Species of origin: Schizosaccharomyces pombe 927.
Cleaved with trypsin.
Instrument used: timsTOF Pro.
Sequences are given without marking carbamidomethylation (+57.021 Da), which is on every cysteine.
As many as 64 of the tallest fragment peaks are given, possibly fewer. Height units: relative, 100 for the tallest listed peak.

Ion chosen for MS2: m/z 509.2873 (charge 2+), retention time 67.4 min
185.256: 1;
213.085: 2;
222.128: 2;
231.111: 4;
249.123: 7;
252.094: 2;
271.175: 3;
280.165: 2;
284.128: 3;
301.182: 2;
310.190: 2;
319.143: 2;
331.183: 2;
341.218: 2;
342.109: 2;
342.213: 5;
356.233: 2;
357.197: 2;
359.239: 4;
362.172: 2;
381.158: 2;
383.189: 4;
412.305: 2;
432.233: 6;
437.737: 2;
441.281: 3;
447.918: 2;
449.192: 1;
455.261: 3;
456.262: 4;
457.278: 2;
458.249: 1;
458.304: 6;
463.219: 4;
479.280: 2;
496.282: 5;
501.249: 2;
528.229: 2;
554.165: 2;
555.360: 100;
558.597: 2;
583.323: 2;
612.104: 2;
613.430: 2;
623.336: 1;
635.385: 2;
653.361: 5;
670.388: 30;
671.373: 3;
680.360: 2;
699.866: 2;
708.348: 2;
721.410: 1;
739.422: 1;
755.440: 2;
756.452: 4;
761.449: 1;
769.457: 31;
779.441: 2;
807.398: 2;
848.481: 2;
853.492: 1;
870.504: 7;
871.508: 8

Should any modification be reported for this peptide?
Nope.

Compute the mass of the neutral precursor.
Mass (neutral) 1016.560 Da, computed as (m/z − 1.00728) × 2.

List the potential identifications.
FTVDPVALR [firm, 99%]

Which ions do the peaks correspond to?
y5	555.360
y7	769.457
y6	670.388
y8	870.504
b2	249.123
y4	458.304
y6-NH3	653.361
y3-NH3	342.213
b2-H2O	231.111
b4	463.219
y3	359.239
y4-NH3	441.281
y2-NH3	271.175
DP internal	213.085

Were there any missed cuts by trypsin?
No site was missed.

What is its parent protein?
Ribonucleoside-diphosphate reductase large chain (cdc22, P36602), residues 749 to 757.

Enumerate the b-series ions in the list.
b2 and b4.

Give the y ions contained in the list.
y3, y4, y5, y6, y7 and y8.